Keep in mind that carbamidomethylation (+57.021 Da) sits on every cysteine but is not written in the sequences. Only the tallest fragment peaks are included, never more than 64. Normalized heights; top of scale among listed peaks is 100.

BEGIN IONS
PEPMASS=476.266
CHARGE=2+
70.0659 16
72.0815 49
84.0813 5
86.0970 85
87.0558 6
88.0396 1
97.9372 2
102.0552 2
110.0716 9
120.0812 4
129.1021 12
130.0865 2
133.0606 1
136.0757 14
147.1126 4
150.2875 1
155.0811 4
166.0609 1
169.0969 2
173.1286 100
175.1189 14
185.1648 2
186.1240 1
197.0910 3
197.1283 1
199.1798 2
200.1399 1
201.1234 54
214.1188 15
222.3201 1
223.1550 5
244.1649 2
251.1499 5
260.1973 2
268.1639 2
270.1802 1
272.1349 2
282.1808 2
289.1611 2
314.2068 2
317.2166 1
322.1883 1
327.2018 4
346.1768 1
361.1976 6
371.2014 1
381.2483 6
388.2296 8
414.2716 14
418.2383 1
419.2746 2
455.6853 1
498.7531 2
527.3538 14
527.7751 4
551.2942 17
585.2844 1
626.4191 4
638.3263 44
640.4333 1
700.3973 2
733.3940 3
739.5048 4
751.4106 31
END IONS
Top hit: SLLSYVNR
P(correct): 0.99
Alternatives: none
Mods: none
Elemental formula: C42H70N12O13
Monoisotopic mass: 950.5185 Da
Explained intensity: 73%
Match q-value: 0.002
Neutral mass: 950.517 Da
Cleavage: one end was not made by the enzyme
Ion assignments: 173.13 is a2+, 86.10 is imm L/I, 201.12 is b2+, 72.08 is imm V, 638.33 is y5+, 751.41 is y6+, 551.29 is y4+, 214.12 is int(VN), 175.12 is y1+, 136.08 is imm Y, 388.23 is y3+, 87.06 is imm N, 733.39 is y6-H2O+, 289.16 is y2+, 272.13 is y2-NH3+, 314.21 is b3+, 186.12 is int(VN-CO), 371.20 is y3-NH3+

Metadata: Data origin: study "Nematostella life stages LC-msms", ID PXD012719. The sample analysed here came from Nematostella vectensis. For digestion, trypsin was used. The spectra were recorded on Q Exactive. Multiply charged fragments may be listed at their singly charged m/z, since the data were charge-deconvoluted.